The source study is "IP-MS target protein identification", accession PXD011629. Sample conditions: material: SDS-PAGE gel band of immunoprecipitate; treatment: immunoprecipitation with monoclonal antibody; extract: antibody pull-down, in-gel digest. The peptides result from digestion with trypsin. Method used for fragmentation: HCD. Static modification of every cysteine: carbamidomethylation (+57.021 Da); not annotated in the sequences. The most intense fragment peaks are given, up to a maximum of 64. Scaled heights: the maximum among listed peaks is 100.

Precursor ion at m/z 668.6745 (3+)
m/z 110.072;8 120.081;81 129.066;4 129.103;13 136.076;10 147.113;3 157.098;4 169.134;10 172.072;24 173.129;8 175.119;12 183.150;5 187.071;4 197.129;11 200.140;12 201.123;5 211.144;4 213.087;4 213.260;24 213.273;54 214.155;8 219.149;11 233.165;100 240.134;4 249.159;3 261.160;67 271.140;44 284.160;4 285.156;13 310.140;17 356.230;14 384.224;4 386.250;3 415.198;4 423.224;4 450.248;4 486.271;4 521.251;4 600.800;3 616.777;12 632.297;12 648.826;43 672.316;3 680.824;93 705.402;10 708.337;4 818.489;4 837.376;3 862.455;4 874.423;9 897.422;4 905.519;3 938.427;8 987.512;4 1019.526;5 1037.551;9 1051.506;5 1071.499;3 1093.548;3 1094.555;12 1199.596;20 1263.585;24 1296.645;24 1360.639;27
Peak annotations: F immonium 120.081, y1-H2O 129.103, y1 147.113, int. VG 157.098, int. GN 172.072, int. LP-CO 183.150, int. LP 211.144, int. PD 213.087, a2 233.165, b2 261.160, int. VGN 271.140, int. GNL 285.156, int. PPD 310.140, int. VGNL 384.224, y3-CH4SO 386.250, int. LPPD 423.224, y3 450.248, y10++ 632.297, y11-CH4SO++ 648.826, y11-NH3++ 672.316, y11++ 680.824, y5 708.337, y6 837.376, y7-CH4SO 874.423, y7 938.427, y8-CH4SO 987.512, y8 1051.506, y10-CH4SO 1199.596, y10 1263.585, y11-CH4SO 1296.645, y11 1360.639
Proposed peptide: LFVGNLPPDITEEEM[Oxidation]RK
Probability: 0.99
Chemical formula: C88H142N22O29S
Matched intensity: 70%
Backbone bonds with an ion: 9 of 16
Protein: Non-POU domain-containing octamer-binding protein (NONO, Q15233)